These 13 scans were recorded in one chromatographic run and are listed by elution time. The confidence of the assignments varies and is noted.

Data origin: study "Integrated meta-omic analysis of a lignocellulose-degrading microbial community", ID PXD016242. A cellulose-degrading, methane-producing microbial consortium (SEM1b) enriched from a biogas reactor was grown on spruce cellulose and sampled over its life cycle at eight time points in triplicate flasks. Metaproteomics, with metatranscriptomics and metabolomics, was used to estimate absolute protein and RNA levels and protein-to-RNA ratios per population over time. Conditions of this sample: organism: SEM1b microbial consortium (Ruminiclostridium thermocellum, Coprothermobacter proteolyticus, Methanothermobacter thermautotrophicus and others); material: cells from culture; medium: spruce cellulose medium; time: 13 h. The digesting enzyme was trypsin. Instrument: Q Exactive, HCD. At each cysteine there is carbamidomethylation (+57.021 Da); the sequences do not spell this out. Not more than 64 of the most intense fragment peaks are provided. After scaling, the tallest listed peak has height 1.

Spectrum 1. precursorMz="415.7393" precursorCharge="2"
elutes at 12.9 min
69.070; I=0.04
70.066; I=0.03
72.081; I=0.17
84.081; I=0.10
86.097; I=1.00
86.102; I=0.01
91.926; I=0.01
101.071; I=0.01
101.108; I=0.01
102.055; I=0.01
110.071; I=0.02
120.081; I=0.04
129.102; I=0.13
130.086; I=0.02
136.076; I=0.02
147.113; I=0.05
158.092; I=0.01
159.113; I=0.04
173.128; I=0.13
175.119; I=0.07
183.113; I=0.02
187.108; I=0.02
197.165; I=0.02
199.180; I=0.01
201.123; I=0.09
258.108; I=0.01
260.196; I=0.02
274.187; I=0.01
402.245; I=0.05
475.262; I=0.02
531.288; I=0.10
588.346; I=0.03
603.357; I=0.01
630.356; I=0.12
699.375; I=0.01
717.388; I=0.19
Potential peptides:
1. ISVEQVR (confidence 0.98)
Mods: none
Molecular formula: C35H63N11O12
Precursor mass error: -2.1 ppm
Protein's organism: Acetivibrio thermocellus
Interpreted peaks:
175.12	y1
274.19	y2
402.25	y3
531.29	y4
630.36	y5
717.39	y6
201.12	b2
158.09	y1-NH3
699.38	y6-H2O
183.11	b2-H2O
173.13	a2
159.11	internal-SV-CO
187.11	internal-SV
258.11	internal-EQ
72.08	Imm-V
86.10	Imm-L/I
101.07	Imm-Q
102.06	Imm-E

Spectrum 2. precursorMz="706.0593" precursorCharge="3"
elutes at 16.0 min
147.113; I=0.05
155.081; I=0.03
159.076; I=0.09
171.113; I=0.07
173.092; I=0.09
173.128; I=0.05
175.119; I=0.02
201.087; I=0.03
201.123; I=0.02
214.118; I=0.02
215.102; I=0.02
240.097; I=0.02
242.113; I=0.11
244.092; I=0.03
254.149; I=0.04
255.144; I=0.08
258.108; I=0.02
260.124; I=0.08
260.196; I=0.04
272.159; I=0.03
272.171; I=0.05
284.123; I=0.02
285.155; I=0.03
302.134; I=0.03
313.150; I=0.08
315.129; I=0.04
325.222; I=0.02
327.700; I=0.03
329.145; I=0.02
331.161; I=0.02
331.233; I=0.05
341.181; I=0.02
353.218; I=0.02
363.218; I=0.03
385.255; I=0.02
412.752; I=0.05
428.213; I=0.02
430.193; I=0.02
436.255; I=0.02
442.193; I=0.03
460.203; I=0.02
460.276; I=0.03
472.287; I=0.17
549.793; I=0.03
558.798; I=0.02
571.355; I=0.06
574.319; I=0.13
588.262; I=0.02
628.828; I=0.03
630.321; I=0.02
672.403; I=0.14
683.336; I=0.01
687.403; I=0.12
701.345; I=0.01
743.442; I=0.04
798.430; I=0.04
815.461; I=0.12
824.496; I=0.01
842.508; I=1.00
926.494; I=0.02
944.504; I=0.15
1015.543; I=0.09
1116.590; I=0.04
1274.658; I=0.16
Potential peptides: no confident match

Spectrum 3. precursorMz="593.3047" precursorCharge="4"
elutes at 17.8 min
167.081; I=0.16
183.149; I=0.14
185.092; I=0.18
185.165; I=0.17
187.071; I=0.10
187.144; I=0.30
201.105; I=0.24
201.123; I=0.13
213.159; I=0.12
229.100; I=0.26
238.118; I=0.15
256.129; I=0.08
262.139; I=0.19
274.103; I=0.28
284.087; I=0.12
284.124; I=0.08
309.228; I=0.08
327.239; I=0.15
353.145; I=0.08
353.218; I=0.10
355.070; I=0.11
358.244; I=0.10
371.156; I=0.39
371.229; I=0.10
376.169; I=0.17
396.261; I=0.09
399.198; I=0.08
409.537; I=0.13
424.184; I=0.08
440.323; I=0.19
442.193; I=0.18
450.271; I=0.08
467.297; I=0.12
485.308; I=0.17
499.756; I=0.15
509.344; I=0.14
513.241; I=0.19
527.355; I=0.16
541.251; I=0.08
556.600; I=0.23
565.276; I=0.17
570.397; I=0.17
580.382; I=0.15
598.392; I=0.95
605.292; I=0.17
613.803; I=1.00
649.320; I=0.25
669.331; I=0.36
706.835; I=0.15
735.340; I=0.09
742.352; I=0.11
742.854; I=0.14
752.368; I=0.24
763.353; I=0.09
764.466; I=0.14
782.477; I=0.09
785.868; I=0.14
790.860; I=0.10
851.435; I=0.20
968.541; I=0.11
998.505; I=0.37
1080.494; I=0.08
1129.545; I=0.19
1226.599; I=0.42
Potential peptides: unidentified

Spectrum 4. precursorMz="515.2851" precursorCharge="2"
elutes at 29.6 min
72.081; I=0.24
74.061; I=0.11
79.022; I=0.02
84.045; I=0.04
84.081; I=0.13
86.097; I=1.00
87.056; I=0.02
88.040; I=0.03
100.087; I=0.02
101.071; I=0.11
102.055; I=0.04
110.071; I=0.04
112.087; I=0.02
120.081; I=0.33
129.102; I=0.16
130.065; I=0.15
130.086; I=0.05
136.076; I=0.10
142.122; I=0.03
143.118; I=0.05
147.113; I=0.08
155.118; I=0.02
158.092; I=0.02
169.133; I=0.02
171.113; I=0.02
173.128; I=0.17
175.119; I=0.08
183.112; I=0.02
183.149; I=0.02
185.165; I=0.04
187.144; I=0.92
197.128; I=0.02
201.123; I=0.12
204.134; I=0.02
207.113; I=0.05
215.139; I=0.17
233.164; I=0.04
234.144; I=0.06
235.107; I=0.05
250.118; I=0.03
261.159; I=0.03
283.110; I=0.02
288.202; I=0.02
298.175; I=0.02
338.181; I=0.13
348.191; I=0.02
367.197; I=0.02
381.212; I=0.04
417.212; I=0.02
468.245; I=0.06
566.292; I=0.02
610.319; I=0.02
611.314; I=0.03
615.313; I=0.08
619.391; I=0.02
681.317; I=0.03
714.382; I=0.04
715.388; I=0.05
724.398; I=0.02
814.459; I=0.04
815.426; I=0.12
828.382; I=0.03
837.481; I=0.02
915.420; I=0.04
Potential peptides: none found

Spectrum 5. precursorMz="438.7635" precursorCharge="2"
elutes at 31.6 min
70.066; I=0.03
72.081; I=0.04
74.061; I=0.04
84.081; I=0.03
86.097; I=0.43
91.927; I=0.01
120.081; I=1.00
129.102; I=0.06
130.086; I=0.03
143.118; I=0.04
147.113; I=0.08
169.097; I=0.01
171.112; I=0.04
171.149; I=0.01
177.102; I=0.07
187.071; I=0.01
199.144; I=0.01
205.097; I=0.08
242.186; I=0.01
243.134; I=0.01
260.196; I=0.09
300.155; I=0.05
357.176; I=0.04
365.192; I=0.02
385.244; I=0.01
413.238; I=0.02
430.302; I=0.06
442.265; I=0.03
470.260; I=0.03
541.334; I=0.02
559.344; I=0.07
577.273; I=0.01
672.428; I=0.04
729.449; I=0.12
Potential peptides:
1. FGLGLEIK (confidence 0.90)
Mods: none
Molecular formula: C42H69N9O11
Precursor mass error: +0.9 ppm
Protein's organism: Thermoclostridium stercorarium
Interpreted peaks:
147.11	y1
260.20	y2
559.34	y5
672.43	y6
729.45	y7
205.10	b2
129.10	y1-H2O
130.09	y1-NH3
242.19	y2-H2O
541.33	y5-H2O
177.10	a2
143.12	internal-GL-CO
171.11	internal-GL
243.13	internal-LE
300.16	internal-GLE
413.24	internal-LGLE
84.08	Imm-K-NH3
86.10	Imm-L/I
120.08	Imm-F

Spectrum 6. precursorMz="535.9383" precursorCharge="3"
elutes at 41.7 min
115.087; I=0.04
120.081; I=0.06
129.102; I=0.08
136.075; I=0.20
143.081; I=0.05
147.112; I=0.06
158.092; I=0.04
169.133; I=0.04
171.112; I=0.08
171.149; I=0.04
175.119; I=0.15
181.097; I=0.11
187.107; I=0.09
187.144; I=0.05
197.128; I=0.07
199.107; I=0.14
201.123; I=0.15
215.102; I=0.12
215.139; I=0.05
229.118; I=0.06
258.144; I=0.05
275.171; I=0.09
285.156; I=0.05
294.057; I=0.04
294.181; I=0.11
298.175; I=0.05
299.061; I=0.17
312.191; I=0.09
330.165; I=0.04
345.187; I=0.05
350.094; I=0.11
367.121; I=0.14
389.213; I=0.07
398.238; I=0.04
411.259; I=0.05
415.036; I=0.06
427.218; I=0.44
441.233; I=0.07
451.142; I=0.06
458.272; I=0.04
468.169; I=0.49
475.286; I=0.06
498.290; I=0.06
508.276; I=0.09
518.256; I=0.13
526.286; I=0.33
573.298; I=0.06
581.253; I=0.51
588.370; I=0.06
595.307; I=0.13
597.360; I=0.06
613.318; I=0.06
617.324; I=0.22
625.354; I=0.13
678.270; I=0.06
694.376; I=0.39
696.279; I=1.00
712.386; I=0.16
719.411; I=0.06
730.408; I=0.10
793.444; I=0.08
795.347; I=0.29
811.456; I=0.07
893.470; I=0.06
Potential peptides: none found

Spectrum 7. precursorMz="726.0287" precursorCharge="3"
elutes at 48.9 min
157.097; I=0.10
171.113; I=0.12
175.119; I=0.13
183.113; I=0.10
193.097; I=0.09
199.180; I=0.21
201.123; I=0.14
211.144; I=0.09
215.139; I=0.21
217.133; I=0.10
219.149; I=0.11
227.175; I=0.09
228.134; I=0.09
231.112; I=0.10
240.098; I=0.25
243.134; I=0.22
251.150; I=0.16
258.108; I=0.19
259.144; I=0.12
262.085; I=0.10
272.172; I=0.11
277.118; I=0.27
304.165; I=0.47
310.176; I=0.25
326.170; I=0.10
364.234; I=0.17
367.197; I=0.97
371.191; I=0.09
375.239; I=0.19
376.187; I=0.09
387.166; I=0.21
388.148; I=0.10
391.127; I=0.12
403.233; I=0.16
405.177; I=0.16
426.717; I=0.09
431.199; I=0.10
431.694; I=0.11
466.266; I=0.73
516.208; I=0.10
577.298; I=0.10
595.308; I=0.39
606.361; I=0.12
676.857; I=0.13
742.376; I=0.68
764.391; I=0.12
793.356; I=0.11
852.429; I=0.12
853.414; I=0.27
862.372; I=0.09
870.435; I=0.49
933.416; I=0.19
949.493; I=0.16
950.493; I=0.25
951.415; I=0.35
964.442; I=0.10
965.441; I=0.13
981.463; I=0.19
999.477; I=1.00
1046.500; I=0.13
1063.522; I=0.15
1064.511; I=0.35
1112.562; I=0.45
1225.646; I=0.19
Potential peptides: unassigned

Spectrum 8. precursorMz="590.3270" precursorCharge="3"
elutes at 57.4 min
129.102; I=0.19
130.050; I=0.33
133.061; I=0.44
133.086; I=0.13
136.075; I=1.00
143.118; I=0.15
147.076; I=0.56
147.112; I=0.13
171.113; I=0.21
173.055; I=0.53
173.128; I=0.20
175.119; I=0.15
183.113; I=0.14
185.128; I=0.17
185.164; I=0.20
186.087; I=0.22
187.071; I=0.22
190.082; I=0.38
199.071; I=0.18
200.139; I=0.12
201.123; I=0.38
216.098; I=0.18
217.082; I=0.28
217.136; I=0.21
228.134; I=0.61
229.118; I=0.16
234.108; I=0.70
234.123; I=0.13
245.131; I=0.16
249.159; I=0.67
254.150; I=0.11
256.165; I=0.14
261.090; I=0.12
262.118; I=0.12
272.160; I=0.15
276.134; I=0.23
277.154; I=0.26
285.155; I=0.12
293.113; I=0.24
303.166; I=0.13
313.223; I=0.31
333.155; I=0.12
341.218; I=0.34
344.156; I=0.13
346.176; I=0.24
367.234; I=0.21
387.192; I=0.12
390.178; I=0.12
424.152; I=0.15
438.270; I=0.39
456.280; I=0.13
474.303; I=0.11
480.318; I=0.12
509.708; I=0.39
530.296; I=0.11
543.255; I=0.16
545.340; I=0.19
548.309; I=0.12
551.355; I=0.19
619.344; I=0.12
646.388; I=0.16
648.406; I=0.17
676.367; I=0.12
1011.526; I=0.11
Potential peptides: no peptide assigned

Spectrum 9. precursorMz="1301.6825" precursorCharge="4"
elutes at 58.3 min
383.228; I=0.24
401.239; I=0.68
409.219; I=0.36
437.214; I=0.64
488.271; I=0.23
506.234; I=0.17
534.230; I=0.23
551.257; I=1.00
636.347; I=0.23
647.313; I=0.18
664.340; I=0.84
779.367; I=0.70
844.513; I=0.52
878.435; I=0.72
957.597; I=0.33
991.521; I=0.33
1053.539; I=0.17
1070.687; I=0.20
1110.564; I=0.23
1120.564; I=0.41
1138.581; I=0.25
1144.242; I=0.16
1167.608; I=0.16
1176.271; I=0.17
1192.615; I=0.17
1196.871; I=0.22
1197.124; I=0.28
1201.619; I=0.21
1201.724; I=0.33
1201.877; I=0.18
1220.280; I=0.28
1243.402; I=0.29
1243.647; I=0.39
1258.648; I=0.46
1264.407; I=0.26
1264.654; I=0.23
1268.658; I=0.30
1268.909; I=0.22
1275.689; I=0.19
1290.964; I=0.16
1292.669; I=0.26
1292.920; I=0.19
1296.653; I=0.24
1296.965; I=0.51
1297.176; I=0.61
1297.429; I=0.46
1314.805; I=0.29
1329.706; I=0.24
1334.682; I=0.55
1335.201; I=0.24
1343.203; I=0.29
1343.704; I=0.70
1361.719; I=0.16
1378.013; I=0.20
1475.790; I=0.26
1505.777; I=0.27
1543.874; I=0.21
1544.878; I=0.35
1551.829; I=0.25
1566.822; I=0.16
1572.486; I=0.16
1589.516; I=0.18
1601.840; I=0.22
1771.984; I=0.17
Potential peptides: no reliable match

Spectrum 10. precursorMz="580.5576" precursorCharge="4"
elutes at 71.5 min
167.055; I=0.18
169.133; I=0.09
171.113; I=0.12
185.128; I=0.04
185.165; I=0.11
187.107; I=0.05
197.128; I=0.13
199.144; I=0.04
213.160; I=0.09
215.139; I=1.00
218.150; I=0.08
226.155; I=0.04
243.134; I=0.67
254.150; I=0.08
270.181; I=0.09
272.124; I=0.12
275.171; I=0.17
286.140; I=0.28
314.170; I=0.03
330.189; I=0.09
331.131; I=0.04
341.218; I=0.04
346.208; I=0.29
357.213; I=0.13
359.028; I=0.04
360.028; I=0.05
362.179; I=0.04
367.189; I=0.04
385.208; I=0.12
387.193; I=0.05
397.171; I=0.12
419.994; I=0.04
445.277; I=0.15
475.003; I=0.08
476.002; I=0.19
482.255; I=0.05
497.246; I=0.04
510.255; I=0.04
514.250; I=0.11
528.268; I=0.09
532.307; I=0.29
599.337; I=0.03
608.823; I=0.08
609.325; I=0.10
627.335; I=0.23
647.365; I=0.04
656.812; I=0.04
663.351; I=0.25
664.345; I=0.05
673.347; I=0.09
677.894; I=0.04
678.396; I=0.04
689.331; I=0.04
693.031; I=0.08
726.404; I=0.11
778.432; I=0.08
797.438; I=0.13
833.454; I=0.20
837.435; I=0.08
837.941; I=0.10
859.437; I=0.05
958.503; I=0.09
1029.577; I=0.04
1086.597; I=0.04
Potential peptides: no confident match

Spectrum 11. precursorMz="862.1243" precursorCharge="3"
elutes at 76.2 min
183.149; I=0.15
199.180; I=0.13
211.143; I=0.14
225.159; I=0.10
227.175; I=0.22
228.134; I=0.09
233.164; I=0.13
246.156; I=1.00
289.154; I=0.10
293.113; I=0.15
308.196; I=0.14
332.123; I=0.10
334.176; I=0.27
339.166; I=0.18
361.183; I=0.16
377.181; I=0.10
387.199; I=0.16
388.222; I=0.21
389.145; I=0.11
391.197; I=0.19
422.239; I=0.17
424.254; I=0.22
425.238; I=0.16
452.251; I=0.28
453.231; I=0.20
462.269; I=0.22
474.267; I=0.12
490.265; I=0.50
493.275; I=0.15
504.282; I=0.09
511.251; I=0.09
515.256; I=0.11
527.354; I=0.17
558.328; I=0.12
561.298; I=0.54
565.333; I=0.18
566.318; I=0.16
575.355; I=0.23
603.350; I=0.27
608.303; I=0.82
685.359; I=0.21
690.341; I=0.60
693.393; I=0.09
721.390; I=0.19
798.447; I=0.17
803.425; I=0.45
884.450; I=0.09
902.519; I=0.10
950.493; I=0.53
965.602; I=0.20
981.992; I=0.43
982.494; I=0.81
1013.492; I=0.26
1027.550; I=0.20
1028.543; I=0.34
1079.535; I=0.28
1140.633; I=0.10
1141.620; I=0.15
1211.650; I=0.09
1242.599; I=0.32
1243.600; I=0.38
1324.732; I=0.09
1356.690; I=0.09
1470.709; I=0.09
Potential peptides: no reliable match

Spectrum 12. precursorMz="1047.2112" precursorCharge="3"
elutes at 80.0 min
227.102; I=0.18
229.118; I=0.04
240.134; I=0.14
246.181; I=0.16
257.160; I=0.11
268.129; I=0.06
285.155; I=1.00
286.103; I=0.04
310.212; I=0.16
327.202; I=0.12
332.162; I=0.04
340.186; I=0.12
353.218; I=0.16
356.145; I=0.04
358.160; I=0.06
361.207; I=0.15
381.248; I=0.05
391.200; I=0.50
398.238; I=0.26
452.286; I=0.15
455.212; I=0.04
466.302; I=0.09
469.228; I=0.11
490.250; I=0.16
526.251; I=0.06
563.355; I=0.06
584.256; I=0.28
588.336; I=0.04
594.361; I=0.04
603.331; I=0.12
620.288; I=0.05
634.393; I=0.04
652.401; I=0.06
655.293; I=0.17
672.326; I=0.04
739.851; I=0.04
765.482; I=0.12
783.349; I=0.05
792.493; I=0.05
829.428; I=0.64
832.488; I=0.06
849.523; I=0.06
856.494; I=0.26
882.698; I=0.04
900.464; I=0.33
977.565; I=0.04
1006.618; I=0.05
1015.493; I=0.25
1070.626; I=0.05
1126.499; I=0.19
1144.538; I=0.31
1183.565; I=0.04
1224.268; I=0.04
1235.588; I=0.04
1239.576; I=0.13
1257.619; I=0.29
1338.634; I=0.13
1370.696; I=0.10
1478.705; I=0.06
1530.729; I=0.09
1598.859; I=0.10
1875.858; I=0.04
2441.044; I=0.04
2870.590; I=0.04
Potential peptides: unknown

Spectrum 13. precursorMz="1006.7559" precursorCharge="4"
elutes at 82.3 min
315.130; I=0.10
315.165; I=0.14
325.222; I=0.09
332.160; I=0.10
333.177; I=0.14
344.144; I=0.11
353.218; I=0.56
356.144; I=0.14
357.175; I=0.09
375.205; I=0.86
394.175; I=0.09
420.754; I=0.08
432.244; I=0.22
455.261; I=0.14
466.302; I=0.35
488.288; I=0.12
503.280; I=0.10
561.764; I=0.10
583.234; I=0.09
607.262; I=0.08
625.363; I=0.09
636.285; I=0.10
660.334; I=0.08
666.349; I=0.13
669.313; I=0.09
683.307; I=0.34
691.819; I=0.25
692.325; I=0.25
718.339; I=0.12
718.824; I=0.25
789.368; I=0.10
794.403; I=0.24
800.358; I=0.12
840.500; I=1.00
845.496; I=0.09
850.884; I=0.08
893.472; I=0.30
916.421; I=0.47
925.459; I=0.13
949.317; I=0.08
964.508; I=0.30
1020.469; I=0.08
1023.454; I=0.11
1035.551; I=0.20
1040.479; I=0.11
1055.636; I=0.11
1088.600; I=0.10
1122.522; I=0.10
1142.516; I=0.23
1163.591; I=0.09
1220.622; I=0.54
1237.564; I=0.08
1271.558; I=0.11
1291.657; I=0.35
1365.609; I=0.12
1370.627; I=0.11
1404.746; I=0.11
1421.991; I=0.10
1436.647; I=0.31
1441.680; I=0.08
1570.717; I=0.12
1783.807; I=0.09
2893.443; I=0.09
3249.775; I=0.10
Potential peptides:
1. VEEDKTVDPEEVAEQLDDIVGTFYTFTLPAALIPMK (confidence 0.90)
Mods: none
Molecular formula: C182H283N39O61S
Precursor mass error: -0.4 ppm
Protein's organism: Methanothermobacter thermautotrophicus
Interpreted peaks:
375.21	y3
488.29	y4
840.50	y8
420.75	y8²⁺
916.42	b8
1142.52	b10
1271.56	b11
636.29	b11²⁺
1370.63	b12
1441.68	b13
1570.72	b14
344.14	internal-LDD
353.22	internal-LPAA
356.14	internal-PEE
357.18	internal-QLD
466.30	internal-PAALI